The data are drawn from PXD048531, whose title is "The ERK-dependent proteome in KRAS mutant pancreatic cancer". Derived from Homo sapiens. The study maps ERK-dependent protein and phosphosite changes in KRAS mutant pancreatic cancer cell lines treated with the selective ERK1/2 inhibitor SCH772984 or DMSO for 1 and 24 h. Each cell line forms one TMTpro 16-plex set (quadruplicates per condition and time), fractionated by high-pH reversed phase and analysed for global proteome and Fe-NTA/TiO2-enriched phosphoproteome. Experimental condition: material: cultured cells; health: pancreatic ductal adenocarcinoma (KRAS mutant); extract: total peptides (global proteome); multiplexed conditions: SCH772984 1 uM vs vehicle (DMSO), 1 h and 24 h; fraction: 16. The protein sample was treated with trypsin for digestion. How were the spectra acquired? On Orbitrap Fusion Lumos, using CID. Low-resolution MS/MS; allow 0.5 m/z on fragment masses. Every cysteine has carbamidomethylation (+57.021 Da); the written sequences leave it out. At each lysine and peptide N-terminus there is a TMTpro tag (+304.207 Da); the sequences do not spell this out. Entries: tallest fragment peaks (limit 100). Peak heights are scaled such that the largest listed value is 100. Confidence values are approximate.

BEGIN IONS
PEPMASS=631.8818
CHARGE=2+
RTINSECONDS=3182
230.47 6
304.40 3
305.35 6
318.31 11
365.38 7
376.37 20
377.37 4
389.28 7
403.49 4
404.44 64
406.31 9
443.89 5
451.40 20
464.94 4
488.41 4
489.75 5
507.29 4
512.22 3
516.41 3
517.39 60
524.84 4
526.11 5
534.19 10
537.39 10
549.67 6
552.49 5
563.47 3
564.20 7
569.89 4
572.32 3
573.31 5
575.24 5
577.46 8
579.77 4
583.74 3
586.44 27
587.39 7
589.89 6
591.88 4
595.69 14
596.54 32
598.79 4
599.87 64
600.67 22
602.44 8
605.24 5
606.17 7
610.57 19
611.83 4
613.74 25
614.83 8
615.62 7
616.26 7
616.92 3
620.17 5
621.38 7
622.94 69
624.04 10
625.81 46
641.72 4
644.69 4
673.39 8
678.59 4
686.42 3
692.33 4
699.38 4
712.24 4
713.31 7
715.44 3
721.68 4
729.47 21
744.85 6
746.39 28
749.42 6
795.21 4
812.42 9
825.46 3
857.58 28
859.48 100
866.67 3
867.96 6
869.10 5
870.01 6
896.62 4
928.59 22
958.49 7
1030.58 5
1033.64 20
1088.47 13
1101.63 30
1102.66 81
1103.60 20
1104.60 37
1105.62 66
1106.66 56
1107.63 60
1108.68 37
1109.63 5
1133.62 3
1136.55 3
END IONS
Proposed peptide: VIIVQACR
Match confidence: 98%
Precursor mass error: -0.8 ppm; Share of listed intensity explained: 30%; Backbone bonds with an ion: 5 of 7; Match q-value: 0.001; Precursor neutral mass: 1261.749 Da; Stretches of unproven order: I3-V4, C7-R8
Interpreted peaks: a1 (376.37); b1 (404.44); y3 (406.31); b2 (517.39); y4 (534.19); a3 (602.44); y5-17 (616.26); precursor-18^2 (622.94); b4 (729.47); y6 (746.39); b5 (857.58); y7 (859.48); b6 (928.59)